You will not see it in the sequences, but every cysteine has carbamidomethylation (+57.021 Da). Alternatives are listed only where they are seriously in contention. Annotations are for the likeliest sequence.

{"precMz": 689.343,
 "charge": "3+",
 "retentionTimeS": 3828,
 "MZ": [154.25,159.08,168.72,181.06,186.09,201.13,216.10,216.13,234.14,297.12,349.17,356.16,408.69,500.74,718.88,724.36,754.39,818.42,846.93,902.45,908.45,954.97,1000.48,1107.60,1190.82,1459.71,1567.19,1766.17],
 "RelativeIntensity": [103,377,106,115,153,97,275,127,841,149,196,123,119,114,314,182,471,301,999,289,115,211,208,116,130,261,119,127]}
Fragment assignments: 234.14 = y(2) +SK, 349.17 = y(3) +D, 724.36 = y(6) +FLD, 718.88 = y(12) 2+, 754.39 = y(13) 2+ +A, 818.42 = y(14) 2+ +Q, 846.93 = y(15) 2+ +G, 159.08 = b(2) +TG, 216.13 = y(2)-H2O, 902.45 = y(16)-NH3 2+, 356.16 = b(4)-H2O, 186.09 = internal-QG, 216.10 = internal-SQ
Sequence: TGSQGQATQVRVEFLDDSK (prob. 90%)
Modifications: none; Monoisotopic mass: 2065.0076 Da; Share of listed intensity explained: 69%; Cleavages seen: 8 of 18; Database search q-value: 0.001; From protein: Small ribosomal subunit protein eS28 (RvY_18251-1, A0A1D1W535); Protein positions: 17-35; Stretches of unproven order: T1-G2, S3-Q4, T8-E13, F14-D16, S18-K19

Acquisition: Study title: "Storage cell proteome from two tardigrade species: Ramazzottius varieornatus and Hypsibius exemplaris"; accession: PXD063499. The study's record names Ramazzottius varieornatus and Hypsibius exemplaris. The protein sample was treated with trypsin for digestion. The peptide ions were fragmented by HCD; the mass spectrometer was Orbitrap Exploris 480.